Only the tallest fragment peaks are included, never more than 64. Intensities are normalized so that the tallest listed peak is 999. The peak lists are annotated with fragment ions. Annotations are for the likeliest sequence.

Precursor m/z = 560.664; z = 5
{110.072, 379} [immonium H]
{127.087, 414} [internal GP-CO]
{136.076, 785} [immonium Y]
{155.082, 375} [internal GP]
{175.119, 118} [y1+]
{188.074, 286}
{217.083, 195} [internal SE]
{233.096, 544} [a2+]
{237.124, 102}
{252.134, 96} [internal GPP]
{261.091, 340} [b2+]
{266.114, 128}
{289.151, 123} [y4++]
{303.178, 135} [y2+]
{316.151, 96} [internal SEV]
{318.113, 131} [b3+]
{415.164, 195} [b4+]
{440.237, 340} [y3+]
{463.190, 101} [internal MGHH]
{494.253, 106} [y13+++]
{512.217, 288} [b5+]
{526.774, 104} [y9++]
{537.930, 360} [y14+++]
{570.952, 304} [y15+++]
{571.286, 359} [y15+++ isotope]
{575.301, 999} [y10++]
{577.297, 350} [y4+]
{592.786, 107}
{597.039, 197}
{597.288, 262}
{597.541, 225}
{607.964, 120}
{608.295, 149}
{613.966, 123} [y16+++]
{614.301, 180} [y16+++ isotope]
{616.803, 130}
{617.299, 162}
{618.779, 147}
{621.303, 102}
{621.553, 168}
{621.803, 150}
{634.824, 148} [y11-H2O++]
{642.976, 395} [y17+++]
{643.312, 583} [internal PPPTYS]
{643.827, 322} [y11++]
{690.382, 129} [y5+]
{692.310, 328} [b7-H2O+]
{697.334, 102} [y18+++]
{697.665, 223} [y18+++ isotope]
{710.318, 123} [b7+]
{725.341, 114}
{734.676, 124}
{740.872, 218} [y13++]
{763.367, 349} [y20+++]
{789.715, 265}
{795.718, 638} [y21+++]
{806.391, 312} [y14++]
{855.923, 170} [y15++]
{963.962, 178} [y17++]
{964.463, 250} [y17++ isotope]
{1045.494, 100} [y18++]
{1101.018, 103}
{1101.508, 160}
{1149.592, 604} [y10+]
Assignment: MEGPPPTYSEVMGHHPGASFLHHQR
Probability: 99%
Close rivals: none found
Modifications: none | Intensity explained: 80% | Protein: Low-density lipoprotein receptor class A domain-containing protein 4 (LDLRAD4, O15165) | Location: 248-272 | Organism: Homo sapiens | Precursor neutral mass: 2798.284 Da

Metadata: The sample comes from Homo sapiens. Digestion protease: trypsin. Spectra were acquired by HCD fragmentation.